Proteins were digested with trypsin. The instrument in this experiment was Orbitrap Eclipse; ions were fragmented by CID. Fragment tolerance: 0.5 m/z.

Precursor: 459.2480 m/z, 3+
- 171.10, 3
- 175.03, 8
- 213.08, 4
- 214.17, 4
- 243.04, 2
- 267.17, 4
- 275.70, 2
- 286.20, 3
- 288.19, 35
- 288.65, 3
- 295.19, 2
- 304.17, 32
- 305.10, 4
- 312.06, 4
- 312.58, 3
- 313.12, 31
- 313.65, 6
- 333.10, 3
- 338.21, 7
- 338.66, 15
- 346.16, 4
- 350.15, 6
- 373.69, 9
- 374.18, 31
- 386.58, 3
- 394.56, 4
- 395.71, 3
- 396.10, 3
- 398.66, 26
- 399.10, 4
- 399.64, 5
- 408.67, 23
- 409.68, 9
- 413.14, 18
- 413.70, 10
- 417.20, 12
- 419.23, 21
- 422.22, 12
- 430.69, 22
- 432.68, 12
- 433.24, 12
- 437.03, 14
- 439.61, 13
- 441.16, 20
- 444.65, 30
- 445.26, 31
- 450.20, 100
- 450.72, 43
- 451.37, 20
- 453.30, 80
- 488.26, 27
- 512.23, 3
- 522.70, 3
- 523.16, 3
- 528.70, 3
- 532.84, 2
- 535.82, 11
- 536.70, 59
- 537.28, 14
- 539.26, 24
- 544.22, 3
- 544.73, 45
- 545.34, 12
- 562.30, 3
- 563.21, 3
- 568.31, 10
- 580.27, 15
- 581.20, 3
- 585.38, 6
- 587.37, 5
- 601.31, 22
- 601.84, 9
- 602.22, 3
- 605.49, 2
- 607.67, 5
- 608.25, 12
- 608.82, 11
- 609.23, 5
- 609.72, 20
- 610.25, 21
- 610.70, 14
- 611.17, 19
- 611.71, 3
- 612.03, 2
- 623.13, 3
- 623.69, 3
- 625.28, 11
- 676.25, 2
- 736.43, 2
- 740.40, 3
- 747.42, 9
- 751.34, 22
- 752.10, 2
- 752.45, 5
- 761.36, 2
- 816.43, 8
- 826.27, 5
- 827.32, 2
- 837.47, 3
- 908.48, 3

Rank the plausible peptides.
[+304.2071]-YAPDHAEIR, probability 0.99

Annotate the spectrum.
  175.03 y(1)
  288.19 y(2)
  313.12 y(5)(2+)
  417.20 y(3)
  419.23 y(7)(2+)
  444.65 b(5)(2+)
  453.30 prec-H2O(3+)
  488.26 y(4)
  535.82 b(7)-H2O(2+)
  539.26 b(2)
  544.73 b(7)(2+)
  601.31 b(8)(2+)
  608.25 a(3) or y(5)-NH3
  625.28 y(5)
  740.40 y(6)
  751.34 b(4)
  837.47 y(7)
  908.48 y(8)

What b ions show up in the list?
b2, b4, b5, b7 and b8.

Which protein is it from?
Uncharacterized protein (KY5_2708c, A0A291Q881), residues 89 to 97.

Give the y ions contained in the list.
y1, y2, y3, y4, y5, y6, y7 and y8.